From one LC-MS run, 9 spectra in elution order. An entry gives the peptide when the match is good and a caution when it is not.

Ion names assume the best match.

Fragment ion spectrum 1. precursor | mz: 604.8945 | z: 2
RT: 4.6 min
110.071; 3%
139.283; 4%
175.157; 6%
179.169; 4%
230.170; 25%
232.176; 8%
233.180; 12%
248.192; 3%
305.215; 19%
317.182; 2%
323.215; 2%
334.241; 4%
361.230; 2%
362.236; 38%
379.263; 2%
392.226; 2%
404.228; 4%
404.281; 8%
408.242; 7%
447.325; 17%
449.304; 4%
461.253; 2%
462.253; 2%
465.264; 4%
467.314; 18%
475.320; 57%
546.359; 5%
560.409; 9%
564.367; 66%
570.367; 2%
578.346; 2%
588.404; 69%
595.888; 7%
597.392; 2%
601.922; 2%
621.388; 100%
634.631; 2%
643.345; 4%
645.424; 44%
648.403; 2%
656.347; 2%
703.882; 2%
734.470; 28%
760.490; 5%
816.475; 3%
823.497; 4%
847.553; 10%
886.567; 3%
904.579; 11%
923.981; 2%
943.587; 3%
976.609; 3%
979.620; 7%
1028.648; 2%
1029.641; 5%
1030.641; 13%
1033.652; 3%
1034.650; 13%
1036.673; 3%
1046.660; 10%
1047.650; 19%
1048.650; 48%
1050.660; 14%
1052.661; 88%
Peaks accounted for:
110.071 H immonium
305.215 cleaved tag
404.281 b1
447.325 a2
475.320 b2
560.409 a3
588.404 b3
595.888 p-H2O^2
621.388 y5
734.470 y6
1034.650 b7
Call: (tmtpro)-VAILVPHR - 55%

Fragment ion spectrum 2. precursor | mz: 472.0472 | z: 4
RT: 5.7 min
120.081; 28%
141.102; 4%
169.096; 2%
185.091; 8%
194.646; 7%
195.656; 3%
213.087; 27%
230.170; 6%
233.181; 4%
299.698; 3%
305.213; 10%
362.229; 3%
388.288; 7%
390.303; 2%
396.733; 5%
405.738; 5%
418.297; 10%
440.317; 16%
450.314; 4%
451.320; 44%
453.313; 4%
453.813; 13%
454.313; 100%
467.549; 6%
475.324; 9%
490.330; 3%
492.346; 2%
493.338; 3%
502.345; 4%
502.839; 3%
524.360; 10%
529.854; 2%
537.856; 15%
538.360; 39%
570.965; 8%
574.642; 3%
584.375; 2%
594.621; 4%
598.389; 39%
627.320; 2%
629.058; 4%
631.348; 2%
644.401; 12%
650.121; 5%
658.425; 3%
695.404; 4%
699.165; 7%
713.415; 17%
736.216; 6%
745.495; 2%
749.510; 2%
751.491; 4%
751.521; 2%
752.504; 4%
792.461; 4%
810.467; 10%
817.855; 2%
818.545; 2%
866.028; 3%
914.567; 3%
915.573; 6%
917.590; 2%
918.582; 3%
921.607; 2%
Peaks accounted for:
120.081 F immonium
141.102 internal PA-CO
169.096 internal PA
185.091 internal PD-CO
213.087 internal PD
299.698 y2^2
305.213 cleaved tag
390.303 a1
396.733 y4-H2O^2
405.738 y4^2
418.297 b1
451.320 y1
454.313 b3^2
467.549 p-H2O^4
475.324 b2
490.330 internal GK(tmtpro)
502.839 b4^2
538.360 b5^2
598.389 y2
629.058 p^3
644.401 b7^2
658.425 internal GK(tmtpro)PA
695.404 y3-H2O
713.415 y3
792.461 y4-H2O
810.467 y4
Call: (tmtpro)-IGK(tmtpro)PAPDFK(tmtpro) - 99%
Monoisotopic mass: 1884.1655 Da; Error: -3.1 ppm; Share of listed intensity explained: 69%; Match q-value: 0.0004; From protein: Peroxiredoxin-2 (PRDX2, P32119)

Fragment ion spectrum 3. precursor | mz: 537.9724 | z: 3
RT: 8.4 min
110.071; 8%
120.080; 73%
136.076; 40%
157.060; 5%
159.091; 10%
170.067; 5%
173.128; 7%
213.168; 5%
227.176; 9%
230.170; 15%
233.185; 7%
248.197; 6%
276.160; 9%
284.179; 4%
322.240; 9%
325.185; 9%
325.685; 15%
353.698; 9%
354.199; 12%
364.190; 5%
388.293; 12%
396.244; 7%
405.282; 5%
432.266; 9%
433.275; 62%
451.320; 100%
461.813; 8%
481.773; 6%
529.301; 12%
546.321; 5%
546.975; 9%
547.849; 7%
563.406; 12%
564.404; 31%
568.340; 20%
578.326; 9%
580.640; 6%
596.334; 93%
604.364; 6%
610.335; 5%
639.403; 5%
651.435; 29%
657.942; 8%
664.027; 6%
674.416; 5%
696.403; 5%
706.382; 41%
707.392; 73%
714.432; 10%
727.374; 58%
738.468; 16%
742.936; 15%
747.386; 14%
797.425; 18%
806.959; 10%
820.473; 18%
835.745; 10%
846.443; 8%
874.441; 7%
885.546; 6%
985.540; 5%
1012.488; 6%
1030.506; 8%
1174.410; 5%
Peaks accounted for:
120.080 F immonium
136.076 Y immonium
405.282 a1
433.275 b1
451.320 y1
564.404 y2
568.340 a2
578.326 b2-H2O
596.334 b2
651.435 y3
727.374 b3
738.468 y4
874.441 b4
885.546 y5
1030.506 b6-H2O
Call: (tmtpro)-QYMFSSLK(tmtpro) - 99%
Monoisotopic mass: 1610.8987 Da; Error: -2.1 ppm; Share of listed intensity explained: 52%; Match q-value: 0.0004; From protein: X-ray repair cross-complementing protein 5 (XRCC5, P13010)

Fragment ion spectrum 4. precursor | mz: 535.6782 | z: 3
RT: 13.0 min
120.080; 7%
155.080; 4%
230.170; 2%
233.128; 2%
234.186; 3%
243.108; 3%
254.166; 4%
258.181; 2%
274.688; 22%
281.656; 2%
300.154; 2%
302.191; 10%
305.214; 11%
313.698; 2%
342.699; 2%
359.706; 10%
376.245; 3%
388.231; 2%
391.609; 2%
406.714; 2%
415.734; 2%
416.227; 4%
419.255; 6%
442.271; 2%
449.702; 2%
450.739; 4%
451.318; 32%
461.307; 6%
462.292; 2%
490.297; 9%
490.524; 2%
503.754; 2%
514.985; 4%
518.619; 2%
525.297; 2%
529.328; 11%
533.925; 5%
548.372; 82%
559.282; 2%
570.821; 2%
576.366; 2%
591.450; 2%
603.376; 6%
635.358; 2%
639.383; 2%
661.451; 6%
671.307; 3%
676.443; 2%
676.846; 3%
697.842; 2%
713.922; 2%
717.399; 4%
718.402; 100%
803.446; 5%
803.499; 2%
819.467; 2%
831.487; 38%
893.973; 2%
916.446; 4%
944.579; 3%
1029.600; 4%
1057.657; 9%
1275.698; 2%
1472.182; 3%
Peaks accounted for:
274.688 y2^2
300.154 internal ALD
305.214 cleaved tag
419.255 b1
451.318 y1
462.292 a2
490.297 b2
548.372 y2
603.376 b3
661.451 y3
718.402 b4
831.487 b5
944.579 b6
1057.657 b7
Call: (tmtpro)-NALDLLLPK(tmtpro) - 99%
Monoisotopic mass: 1604.0158 Da; Error: -1.9 ppm; Share of listed intensity explained: 67%; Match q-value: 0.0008; From protein: Adenylosuccinate lyase (ADSL, P30566)

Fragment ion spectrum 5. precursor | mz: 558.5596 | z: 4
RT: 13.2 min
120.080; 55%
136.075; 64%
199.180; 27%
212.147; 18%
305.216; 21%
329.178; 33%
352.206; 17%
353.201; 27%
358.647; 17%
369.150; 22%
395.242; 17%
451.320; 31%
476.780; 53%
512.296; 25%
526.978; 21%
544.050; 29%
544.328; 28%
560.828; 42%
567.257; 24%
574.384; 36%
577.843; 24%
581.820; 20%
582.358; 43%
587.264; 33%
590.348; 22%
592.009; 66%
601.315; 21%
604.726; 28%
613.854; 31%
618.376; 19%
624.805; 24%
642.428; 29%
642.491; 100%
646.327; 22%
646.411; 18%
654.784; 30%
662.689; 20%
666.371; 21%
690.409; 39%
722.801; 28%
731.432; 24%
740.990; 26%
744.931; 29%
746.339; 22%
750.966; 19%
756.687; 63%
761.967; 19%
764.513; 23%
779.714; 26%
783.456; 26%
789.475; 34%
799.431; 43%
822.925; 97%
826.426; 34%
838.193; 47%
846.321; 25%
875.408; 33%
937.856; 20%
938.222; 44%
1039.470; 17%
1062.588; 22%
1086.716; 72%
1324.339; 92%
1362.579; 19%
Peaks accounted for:
136.075 Y immonium
305.216 cleaved tag
574.384 b3
642.428 y6
789.475 b5
Call: (tmtpro)-VGLTNYAAAYC(cam)TGLLLAR - 60%

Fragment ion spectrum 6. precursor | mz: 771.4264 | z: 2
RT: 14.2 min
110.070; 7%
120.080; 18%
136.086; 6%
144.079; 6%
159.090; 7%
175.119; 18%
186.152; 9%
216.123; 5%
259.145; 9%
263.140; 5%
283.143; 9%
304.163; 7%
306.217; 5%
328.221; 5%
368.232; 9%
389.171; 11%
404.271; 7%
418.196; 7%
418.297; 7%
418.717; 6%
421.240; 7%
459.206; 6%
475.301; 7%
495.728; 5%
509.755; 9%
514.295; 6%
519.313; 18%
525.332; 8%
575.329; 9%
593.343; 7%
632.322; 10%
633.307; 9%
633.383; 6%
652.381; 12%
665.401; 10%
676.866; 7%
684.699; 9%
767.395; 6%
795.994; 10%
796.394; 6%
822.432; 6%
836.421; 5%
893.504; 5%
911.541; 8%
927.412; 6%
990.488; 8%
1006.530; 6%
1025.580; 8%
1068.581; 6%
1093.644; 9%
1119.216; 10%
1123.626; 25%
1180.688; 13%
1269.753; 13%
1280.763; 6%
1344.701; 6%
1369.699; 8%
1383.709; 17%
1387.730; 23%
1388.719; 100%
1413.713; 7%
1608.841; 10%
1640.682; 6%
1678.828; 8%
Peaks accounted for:
120.080 F immonium
159.090 W immonium
175.119 y1
259.145 y2-NH3
519.313 b2
575.329 y5-H2O
593.343 y5
836.421 b4
1006.530 b6
Call: (tmtpro)-DVMWIGFLTR - 90%
Monoisotopic mass: 1540.8397 Da; Error: -0.9 ppm; Share of listed intensity explained: 15%; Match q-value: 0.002; From protein: Acid ceramidase (ASAH1, Q13510)

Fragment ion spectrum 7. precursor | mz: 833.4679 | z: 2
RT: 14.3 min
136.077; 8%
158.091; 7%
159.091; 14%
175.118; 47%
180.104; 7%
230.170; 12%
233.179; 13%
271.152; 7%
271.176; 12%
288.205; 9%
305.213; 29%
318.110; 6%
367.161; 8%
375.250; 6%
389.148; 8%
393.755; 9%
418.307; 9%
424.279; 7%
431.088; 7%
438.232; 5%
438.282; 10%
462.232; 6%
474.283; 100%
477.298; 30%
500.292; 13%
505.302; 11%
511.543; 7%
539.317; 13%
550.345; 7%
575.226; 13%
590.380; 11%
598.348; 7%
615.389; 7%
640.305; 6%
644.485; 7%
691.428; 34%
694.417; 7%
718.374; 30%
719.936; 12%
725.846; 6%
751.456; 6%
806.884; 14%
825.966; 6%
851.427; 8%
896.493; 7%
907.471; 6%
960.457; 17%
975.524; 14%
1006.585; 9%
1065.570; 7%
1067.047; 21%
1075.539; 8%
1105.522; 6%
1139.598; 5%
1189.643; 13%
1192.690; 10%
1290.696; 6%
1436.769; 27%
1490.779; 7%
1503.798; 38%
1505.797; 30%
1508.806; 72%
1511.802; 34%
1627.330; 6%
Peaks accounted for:
158.091 y1-NH3
159.091 W immonium
175.118 y1
271.176 y2-NH3
288.205 y2
305.213 cleaved tag
318.110 internal MAD
389.148 internal AMAD
474.283 y3
477.298 b2
590.380 b3
691.428 b4
975.524 y8
1006.585 b7
1189.643 y10
1290.696 y11
Call: (tmtpro)-ATLTLAMADWLR - 99%
Monoisotopic mass: 1664.9245 Da; Error: -1.9 ppm; Share of listed intensity explained: 37%; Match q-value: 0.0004; From protein: Synemin (SYNM, O15061)

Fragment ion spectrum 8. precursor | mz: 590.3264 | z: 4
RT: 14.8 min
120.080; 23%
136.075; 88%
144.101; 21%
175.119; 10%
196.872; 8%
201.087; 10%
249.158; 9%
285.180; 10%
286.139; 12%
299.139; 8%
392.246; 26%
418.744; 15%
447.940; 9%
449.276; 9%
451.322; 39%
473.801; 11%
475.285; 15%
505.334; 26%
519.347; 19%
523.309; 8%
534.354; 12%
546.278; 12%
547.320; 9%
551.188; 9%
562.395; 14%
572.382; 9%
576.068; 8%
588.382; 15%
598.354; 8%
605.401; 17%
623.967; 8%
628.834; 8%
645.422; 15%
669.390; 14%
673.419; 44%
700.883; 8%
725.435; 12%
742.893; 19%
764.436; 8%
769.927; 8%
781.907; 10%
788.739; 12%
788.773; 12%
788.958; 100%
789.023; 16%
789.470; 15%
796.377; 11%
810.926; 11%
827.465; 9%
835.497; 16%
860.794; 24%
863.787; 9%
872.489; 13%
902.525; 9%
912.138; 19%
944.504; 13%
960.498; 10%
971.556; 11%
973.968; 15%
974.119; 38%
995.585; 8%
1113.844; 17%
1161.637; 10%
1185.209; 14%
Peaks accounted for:
136.075 Y immonium
392.246 b1
451.322 y1
505.334 b2
534.354 y2-CH4SO
598.354 y2
645.422 a4
669.390 y3
673.419 b4
Call: (tmtpro)-SIPAYLAETLYYAM(ox)K(tmtpro) - 90%
Monoisotopic mass: 2357.2838 Da; Error: -3.1 ppm; Share of listed intensity explained: 26%; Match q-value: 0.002; From protein: Annexin A5 (ANXA5, P08758)

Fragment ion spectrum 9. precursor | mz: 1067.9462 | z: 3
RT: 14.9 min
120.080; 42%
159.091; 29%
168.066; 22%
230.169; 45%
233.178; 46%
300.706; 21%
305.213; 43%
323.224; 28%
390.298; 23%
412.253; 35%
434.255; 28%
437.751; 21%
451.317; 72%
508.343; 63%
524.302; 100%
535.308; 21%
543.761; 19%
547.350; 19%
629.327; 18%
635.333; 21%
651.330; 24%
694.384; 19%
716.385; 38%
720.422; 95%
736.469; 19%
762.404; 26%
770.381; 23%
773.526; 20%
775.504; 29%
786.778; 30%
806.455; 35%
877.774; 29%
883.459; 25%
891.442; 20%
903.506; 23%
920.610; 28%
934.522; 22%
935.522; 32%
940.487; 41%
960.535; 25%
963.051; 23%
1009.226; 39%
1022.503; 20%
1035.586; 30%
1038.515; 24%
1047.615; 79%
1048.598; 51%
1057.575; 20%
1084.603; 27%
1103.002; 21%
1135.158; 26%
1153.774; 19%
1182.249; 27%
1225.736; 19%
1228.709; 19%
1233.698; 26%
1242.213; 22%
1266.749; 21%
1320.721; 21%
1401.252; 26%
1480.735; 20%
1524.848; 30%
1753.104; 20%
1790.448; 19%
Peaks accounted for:
120.080 F immonium
159.091 W immonium
305.213 cleaved tag
434.255 b1
451.317 y1
508.343 y2
535.308 b2
720.422 y4
773.526 internal LINK(tmtpro)
806.455 b5
934.522 b6
1047.615 b7
1233.698 b8
1266.749 y6
1320.721 b9
1753.104 y10
Call: (tmtpro)-ETTGIQIWSEIFLINK(tmtpro)PDGK(tmtpro) - 99%
Monoisotopic mass: 3200.8267 Da; Error: -3.1 ppm; Share of listed intensity explained: 32%; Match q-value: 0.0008; From protein: Atlastin-1 (ATL1, Q8WXF7)

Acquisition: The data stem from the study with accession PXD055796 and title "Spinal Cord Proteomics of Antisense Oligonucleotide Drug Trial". The sample is from Homo sapiens. Recorded for this sample: run type: fraction series; material: spinal cord tissue; extract: high-pH reversed-phase peptide fraction; fraction: 28. Protein digestion was performed with trypsin. Fragment spectra were generated by HCD and measured on Orbitrap Astral.